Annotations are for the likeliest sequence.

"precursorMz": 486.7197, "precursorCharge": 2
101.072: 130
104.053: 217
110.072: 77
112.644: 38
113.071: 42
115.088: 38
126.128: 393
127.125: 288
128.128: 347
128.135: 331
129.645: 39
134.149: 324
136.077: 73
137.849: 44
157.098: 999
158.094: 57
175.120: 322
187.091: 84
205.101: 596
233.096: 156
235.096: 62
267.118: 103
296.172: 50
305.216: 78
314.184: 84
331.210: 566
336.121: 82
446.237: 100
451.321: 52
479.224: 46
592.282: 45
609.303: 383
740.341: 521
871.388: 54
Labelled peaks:
- 104.053: imm M
- 136.077: imm Y
- 157.098: GV internal
- 158.094: y1-NH3
- 175.120: y1
- 205.101: a2
- 233.096: b2
- 314.184: y3-NH3
- 331.210: y3
- 336.121: YDG internal
- 446.237: y4
- 609.303: y5
- 740.341: y6
- 871.388: y7
Candidate peptides: {"TMMYDGVR": "99%"}
Mods: none | Molecular formula: C40H65N11O13S2 | Monoisotopic mass: 971.4205 Da | Mass error: +4.5 ppm | Matched intensity: 62% | Cleavages seen: 6 of 7 | From protein: RalA-binding protein 1 (Ralbp1, Q62172) | Observed mass: 971.425 Da

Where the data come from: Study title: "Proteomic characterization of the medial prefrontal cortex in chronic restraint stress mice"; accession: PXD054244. The material is from Mus musculus. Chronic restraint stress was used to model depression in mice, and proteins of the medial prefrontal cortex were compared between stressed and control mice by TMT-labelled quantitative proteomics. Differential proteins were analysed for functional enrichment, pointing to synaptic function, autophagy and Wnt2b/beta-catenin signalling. Experimental condition: material: medial prefrontal cortex. The digest was prepared with trypsin. Source instrument: Orbitrap Fusion Lumos.